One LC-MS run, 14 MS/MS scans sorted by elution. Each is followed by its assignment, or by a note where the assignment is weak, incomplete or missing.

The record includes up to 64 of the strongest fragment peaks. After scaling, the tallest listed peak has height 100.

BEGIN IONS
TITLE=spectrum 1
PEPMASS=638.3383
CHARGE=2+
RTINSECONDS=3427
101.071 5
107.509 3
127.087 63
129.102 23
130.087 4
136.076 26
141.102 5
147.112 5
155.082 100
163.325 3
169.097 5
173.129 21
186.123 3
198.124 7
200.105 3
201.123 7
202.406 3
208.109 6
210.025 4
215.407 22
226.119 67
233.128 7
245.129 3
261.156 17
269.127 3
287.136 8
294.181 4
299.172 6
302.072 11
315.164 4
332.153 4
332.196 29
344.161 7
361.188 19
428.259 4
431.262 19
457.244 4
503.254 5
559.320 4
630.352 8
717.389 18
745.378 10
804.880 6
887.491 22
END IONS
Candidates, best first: {"GPAYGLSAQVANK": "99%"}
Modifications: none
Elemental formula: C56H90N16O18
Error: +0.1 ppm
Intensity explained: 79%
Bonds covered: 10 of 12
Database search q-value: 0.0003
Marked peaks:
101.071: immonium Q
127.087: a2
129.102: y1-H2O
130.087: y1-NH3
136.076: immonium Y
141.102: internal PA-CO
147.112: y1
155.082: b2
169.097: internal PA
173.129: internal LS-CO
198.124: a3
201.123: internal LS
208.109: b3-H2O
226.119: b3
261.156: y2
269.127: internal SAQ-H2O
287.136: internal SAQ
299.172: internal AQV
315.164: y3-NH3
332.196: y3
431.262: y4
559.320: y5
630.352: y6
717.389: y7
887.491: y9

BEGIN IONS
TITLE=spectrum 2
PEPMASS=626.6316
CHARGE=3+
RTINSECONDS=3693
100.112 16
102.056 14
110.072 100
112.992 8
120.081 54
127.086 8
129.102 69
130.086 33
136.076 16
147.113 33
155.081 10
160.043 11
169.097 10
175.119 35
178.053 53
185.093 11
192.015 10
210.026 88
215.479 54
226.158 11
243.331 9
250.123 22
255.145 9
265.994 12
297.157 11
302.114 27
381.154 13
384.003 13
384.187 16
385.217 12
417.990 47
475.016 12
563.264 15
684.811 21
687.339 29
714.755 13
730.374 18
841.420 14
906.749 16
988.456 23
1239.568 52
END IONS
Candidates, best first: {"RLDSTNATEHGGELFCK": "90%"}
Marked peaks:
102.056: immonium E
110.072: immonium H
120.081: immonium F
127.086: b2-NH3^2+
129.102: y1-H2O
130.086: y1-NH3
147.113: y1
250.123: y2
385.217: b3
563.264: b10^2+
684.811: b13^2+
687.339: b6
841.420: b8-H2O
988.456: b9
1239.568: b12

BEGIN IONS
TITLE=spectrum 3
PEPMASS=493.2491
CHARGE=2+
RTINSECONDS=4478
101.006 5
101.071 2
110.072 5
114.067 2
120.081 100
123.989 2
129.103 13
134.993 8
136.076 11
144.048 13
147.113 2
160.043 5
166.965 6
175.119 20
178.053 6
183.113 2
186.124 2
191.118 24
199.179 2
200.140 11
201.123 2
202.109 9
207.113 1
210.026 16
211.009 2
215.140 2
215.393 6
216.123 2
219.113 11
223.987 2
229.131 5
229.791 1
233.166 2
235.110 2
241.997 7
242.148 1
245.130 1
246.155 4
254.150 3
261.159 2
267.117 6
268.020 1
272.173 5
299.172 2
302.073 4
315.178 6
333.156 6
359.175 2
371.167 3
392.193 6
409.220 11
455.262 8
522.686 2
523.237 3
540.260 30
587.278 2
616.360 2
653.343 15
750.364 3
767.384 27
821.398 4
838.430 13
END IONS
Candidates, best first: {"FANIMYAR": "99%"}
Modifications: none
Elemental formula: C45H68N12O11S
Error: -1.5 ppm
Intensity explained: 62%
Bonds covered: 7 of 7
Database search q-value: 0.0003
Marked peaks:
120.081: immonium F
136.076: immonium Y
175.119: y1
191.118: a2
219.113: b2
229.131: y2-NH3
245.130: internal IM
246.155: y2
299.172: internal ANI
333.156: b3
359.175: internal NIM
392.193: y3-NH3
409.220: y3
523.237: y4-NH3
540.260: y4
653.343: y5
750.364: y6-NH3
767.384: y6
821.398: y7-NH3
838.430: y7

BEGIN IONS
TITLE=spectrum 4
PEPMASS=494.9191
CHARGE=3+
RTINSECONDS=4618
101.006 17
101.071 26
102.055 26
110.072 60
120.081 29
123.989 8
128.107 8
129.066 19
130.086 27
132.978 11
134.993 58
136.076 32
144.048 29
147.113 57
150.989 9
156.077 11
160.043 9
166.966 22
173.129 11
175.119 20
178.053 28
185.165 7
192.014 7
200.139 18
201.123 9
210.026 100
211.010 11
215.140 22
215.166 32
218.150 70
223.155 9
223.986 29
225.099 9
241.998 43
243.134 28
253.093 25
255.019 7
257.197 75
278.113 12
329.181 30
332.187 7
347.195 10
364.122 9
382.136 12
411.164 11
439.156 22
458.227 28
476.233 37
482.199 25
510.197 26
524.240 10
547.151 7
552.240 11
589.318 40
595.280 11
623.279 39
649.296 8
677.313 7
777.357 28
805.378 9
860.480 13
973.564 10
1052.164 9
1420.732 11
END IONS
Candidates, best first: {"AGEDHIATVLEEAK": "99%"}
Modifications: none
Elemental formula: C63H103N17O24
Error: -0.5 ppm
Intensity explained: 44%
Bonds covered: 8 of 13
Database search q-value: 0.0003
Marked peaks:
101.071: a2
102.055: immonium E
110.072: immonium H
129.066: b2
130.086: y1-NH3
147.113: y1
200.139: y2-H2O
201.123: y2-NH3
218.150: y2
329.181: y3-H2O
347.195: y3
382.136: internal EDH
439.156: internal GEDH
458.227: y4-H2O
476.233: y4
482.199: a5
510.197: b5
589.318: y5
595.280: a6
623.279: b6
777.357: b8-H2O
860.480: y8
973.564: y9

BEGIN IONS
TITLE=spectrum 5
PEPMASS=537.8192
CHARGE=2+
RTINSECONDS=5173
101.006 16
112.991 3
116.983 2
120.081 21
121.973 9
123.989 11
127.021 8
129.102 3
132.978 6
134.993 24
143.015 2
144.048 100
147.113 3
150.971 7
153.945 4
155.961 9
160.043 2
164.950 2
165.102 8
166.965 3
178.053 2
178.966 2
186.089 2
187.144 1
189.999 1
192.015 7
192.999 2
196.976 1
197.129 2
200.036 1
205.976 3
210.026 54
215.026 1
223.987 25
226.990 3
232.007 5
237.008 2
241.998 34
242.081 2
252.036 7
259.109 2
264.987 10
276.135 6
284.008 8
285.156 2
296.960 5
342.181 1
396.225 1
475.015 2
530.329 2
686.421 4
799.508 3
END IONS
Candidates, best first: {"FQIGVGQVVK": "90%"}
Modifications: none
Elemental formula: C50H83N13O13
Error: +0.5 ppm
Intensity explained: 10%
Bonds covered: 4 of 9
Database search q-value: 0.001
Marked peaks:
120.081: immonium F
129.102: y1-H2O
147.113: y1
259.109: b2-NH3
276.135: b2
530.329: y5
686.421: y7
799.508: y8

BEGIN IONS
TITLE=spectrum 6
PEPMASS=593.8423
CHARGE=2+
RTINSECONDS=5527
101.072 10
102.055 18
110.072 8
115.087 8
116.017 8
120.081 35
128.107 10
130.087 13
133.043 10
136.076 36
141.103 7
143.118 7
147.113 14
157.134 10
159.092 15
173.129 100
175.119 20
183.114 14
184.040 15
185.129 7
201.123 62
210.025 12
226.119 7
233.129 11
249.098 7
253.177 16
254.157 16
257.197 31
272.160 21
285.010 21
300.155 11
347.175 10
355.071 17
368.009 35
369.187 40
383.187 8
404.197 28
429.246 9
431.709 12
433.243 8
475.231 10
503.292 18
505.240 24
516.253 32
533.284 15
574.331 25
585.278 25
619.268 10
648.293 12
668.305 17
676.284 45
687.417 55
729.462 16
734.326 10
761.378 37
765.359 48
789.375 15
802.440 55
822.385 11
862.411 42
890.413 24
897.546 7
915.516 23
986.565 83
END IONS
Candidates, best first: {"TVALDLAGTGIR": "99%"}
Modifications: none
Elemental formula: C51H91N15O17
Error: -1.4 ppm
Intensity explained: 35%
Bonds covered: 7 of 11
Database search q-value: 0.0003
Marked peaks:
173.129: a2
175.119: y1
183.114: b2-H2O
201.123: b2
272.160: b3
300.155: internal ALD
429.246: y4-NH3
503.292: y5
574.331: y6
687.417: y7
802.440: y8
915.516: y9
986.565: y10

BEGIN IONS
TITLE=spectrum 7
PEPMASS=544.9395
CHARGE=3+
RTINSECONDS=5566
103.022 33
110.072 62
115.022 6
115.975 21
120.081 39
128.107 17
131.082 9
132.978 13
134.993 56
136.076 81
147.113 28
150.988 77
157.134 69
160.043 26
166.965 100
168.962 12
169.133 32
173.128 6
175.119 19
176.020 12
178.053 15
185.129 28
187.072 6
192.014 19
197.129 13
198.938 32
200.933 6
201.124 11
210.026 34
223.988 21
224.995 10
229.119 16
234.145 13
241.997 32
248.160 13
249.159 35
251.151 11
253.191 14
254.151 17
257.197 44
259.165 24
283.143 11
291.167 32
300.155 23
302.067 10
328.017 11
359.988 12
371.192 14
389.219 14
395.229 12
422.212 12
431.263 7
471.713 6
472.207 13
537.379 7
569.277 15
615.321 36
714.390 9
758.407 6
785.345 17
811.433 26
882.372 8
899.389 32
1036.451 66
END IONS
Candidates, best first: {"LAIDALHNSEFMGSK": "99%"}
Modifications: none
Elemental formula: C71H113N19O23S
Error: -0.7 ppm
Intensity explained: 31%
Bonds covered: 9 of 14
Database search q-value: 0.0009
Marked peaks:
110.072: immonium H
120.081: immonium F
147.113: y1
157.134: a2
185.129: b2
234.145: y2
291.167: y3
300.155: internal AID
371.192: internal AIDA
395.229: b4-H2O
422.212: y4
569.277: y5
785.345: y7
882.372: y8-NH3
899.389: y8
1036.451: y9

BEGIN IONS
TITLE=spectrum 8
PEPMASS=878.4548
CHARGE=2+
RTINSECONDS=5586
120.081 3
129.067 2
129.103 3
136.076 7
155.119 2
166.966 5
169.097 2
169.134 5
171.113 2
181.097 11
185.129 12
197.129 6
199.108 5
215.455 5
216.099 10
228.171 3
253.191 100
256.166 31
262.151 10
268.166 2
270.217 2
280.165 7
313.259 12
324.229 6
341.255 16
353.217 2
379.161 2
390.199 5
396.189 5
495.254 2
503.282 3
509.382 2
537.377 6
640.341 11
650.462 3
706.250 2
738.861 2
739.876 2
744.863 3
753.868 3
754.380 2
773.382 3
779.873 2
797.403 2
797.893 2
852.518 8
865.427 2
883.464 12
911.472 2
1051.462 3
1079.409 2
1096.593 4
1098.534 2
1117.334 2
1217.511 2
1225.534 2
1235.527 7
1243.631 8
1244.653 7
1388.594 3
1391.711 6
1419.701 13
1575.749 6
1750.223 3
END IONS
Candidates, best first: {"TNPTVFNVSGVHLGGEK": "90%"}
Modifications: none
Elemental formula: C77H122N22O25
Error: -0.1 ppm
Intensity explained: 14%
Bonds covered: 6 of 16
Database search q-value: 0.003
Marked peaks:
120.081: immonium F
129.103: y1-H2O
216.099: b2
390.199: y4
396.189: b4-H2O
495.254: b5-H2O
503.282: y5
640.341: y6
883.464: y9
1243.631: y12

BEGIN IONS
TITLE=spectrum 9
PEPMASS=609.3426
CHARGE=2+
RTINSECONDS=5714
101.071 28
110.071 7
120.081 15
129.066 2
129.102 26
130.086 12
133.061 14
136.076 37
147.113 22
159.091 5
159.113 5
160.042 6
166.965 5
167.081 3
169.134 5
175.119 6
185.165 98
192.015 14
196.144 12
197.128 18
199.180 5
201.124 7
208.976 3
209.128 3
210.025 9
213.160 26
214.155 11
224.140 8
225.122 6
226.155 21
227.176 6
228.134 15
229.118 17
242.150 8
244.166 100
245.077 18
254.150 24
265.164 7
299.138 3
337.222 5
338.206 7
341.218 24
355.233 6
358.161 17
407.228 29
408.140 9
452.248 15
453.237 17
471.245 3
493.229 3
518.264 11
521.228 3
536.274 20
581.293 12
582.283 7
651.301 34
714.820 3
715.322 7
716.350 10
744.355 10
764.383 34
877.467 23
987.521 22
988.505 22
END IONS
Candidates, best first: {"LVQLLDEYPK": "99%"}
Modifications: none
Elemental formula: C57H92N12O17
Error: +0.3 ppm
Intensity explained: 72%
Bonds covered: 8 of 9
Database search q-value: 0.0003
Marked peaks:
101.071: immonium Q
129.102: y1-H2O
130.086: y1-NH3
136.076: immonium Y
147.113: y1
185.165: a2
199.180: internal LL-CO
201.124: internal LD-CO
213.160: b2
214.155: internal QL-CO
226.155: y2-H2O
227.176: internal LL
228.134: internal VQ
229.118: internal LD
242.150: internal QL
244.166: y2
245.077: internal DE
341.218: b3
355.233: internal QLL
358.161: internal LDE
407.228: y3
408.140: internal DEY
471.245: internal LLDE
518.264: y4-H2O
521.228: internal LDEY
536.274: y4
651.301: y5
764.383: y6
877.467: y7
987.521: y8-H2O
988.505: y8-NH3

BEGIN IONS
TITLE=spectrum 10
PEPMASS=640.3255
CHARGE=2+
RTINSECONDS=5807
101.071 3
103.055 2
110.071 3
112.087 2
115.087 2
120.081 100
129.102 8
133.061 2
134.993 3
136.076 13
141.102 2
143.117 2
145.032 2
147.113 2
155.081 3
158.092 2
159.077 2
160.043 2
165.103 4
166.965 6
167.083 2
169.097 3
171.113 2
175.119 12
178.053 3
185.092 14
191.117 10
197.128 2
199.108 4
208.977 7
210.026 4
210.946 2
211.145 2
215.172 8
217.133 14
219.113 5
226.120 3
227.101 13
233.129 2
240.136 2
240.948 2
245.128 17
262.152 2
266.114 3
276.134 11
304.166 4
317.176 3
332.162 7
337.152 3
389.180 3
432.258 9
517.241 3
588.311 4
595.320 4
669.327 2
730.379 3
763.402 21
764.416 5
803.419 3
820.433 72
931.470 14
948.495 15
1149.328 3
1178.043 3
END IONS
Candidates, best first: {"[+42.0106]-AAFQGPAYGLSR": "99%"}
Modifications: acetylation on the N-terminus
Elemental formula: C58H86N16O17
Error: +0.6 ppm
Intensity explained: 69%
Bonds covered: 8 of 11
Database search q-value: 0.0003
Marked peaks:
101.071: immonium Q
112.087: immonium R-NH3
120.081: immonium F
136.076: immonium Y
141.102: internal PA-CO
143.117: internal GL-CO
155.081: internal GP
158.092: y1-NH3
167.083: b2-H2O
169.097: internal PA
171.113: internal GL
175.119: y1
185.092: b2
191.117: internal AF-CO
219.113: internal AF
226.120: internal GPA
245.128: y2-NH3
262.152: y2
276.134: internal FQ
304.166: a3
332.162: b3
389.180: internal GPAY
432.258: y4
517.241: b5
595.320: y5
820.433: y8
931.470: y9-NH3
948.495: y9

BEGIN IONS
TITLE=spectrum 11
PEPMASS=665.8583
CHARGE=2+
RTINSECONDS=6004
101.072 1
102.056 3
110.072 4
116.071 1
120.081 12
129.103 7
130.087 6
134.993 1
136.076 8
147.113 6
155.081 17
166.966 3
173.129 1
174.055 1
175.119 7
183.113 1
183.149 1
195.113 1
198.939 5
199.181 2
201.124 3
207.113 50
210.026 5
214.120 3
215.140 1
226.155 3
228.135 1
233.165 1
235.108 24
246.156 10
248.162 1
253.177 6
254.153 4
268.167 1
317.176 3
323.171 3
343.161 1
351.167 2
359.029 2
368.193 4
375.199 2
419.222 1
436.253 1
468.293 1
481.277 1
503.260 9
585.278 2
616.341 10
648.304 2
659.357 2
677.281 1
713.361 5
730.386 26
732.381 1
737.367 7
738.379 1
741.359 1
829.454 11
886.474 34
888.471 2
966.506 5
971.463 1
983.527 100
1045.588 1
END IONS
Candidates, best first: {"SFLPGVNLQEAR": "99%"}
Modifications: none
Elemental formula: C59H95N17O18
Error: -1.5 ppm
Intensity explained: 76%
Bonds covered: 10 of 11
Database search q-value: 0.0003
Marked peaks:
101.072: immonium Q
102.056: immonium E
120.081: immonium F
155.081: internal PG
175.119: y1
207.113: a2
214.120: internal VN
228.135: internal NL
235.108: b2
246.156: y2
268.167: internal LPG
368.193: internal PGVN
375.199: y3
481.277: internal PGVNL
503.260: y4
616.341: y5
713.361: y6-NH3
730.386: y6
829.454: y7
886.474: y8
966.506: y9-NH3
983.527: y9

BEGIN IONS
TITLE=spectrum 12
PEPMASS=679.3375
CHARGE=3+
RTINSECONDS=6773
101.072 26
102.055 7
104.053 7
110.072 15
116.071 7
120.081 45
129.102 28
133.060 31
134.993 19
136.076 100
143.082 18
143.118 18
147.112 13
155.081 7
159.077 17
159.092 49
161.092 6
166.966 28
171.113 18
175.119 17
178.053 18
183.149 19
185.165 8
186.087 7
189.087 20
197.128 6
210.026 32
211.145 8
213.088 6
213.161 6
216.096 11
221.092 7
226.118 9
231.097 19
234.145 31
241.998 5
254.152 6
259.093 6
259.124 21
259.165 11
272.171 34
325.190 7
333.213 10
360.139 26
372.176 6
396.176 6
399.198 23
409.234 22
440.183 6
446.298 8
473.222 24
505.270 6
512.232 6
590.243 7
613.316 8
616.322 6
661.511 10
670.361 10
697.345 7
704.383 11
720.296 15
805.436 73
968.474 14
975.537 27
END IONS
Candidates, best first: {"STGQSQMAQAAGITEELVSK": "90%"}
Modifications: none
Elemental formula: C83H142N24O33S
Error: +0.7 ppm
Intensity explained: 31%
Bonds covered: 9 of 19
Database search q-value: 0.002
Marked peaks:
101.072: immonium Q
102.055: immonium E
104.053: immonium M
129.102: y1-H2O
147.112: y1
161.092: a2
189.087: b2
234.145: y2
333.213: y3
360.139: internal TEE
372.176: internal EEL
446.298: y4
473.222: internal ITEE
704.383: y6
720.296: b7
805.436: y7
975.537: y9

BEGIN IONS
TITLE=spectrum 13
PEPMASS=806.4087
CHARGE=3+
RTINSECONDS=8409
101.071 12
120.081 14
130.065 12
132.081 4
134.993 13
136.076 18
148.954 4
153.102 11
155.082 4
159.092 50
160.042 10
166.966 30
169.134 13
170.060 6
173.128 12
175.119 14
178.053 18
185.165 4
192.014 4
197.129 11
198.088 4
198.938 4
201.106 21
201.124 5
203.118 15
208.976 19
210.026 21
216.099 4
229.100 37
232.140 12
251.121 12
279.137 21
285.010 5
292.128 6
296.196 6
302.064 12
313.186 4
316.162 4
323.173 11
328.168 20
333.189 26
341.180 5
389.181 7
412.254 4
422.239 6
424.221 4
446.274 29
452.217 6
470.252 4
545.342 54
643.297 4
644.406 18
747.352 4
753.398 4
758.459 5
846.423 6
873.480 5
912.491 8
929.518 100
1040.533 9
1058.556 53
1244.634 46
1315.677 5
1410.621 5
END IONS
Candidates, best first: {"FMQSGPVVPMVWEGNNVVLTGR": "99%"}
Modifications: none
Elemental formula: C108H169N29O30S2
Error: +0.5 ppm
Intensity explained: 66%
Bonds covered: 12 of 21
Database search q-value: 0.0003
Marked peaks:
101.071: immonium Q
120.081: immonium F
155.082: internal GP
159.092: immonium W
169.134: internal PV-CO
175.119: y1
197.129: internal PV
198.088: internal QS-H2O
201.106: internal PM-CO
216.099: internal QS
229.100: internal PM
232.140: y2
251.121: a2
296.196: internal PVV
313.186: internal NVV
316.162: y3-NH3
328.168: internal VPM
333.189: y3
341.180: internal SGPV
446.274: y4
545.342: y5
643.297: internal PMVWE
644.406: y6
747.352: b7
758.459: y7
846.423: b8
912.491: y9-NH3
929.518: y9
1040.533: y10-H2O
1058.556: y10
1244.634: y11

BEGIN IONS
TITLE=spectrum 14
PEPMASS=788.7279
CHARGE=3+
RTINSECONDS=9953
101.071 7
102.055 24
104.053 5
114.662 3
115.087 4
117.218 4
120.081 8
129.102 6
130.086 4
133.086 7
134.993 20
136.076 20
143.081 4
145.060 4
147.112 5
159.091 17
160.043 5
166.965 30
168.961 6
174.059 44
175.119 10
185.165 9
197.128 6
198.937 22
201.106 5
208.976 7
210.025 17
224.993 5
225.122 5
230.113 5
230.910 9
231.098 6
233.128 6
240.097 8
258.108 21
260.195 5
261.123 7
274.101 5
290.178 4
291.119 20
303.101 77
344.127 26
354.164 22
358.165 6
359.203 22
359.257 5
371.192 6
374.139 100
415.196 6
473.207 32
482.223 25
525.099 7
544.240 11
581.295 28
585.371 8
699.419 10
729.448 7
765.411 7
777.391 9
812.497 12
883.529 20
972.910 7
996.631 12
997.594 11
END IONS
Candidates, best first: not identified

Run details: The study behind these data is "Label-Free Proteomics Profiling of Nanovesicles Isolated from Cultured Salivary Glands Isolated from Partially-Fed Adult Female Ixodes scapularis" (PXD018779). The sample derives from Ixodes scapularis. Salivary gland culture 24 h in vesicle-free L15C300; vesicles concentrated (300 kDa), sucrose gradient, ultracentrifuged; SDS-PAGE, silver stain, in-gel trypsin/Lys-C digestion, ZipTip; nanoLC C18 180 min gradient, Q Exactive HF DDA. The sample: material: salivary gland extracellular vesicles; time: partially fed adult female, 24 hours ex vivo culture; medium: L15C300 vesicle-free medium; extract: sucrose gradient vesicle fraction. Proteins were digested with trypsin. The peptides were measured on Q Exactive HF.